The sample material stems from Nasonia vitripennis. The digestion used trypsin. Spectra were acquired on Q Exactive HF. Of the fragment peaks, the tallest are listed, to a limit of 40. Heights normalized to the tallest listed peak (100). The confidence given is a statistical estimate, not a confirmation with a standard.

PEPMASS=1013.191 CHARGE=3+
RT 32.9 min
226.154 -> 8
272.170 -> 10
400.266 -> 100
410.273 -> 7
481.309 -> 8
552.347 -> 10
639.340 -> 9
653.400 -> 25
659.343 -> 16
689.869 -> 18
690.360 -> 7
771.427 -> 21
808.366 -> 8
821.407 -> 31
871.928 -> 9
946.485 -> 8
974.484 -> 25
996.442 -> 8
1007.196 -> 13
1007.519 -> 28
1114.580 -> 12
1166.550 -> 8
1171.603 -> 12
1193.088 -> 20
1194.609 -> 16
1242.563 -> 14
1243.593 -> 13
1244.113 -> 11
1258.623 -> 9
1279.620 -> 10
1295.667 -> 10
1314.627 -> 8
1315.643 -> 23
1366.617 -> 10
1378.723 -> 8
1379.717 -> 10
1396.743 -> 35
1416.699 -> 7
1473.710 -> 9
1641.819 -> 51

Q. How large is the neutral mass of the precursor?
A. Subtract 1.00728 from the m/z and multiply the result by 3: 3036.551 Da.

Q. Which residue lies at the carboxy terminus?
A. Residue: lysine (K).

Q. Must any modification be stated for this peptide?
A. No, none to report.

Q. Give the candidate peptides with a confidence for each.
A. KPALAATPANTSATTPAGTGSGPASTVGSDPRK (confidence 0.99)

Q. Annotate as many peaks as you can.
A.
400.266: y3
1641.819: y18
1396.743: b15
821.407: y18++
1007.519: p-NH3+++
653.400: b7
1315.643: y14
1193.088: y26++
689.869: b15-H2O++
659.343: y6
1243.593: y27++
1007.196: p-H2O+++
1171.603: y12
1114.580: y11
1295.667: b14
552.347: b6
1379.717: b15-NH3
1258.623: y13
639.340: b14-H2O++
871.928: y19++
1473.710: y16
226.154: b2
1378.723: b15-H2O
1314.627: y29++
946.485: y9
481.309: b5
1416.699: y15
410.273: b4
690.360: b15-NH3++

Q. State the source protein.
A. Oxidation resistance protein 1 (A0A7M7M1R0), residues 506 to 538 (not unique: other genes encoding it, 12).

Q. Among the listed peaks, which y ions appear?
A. y3, y6, y9, y11, y12, y13, y14, y15, y16, y18, y19, y26, y27 and y29.

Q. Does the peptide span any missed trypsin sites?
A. Missed sites: 1, after R32.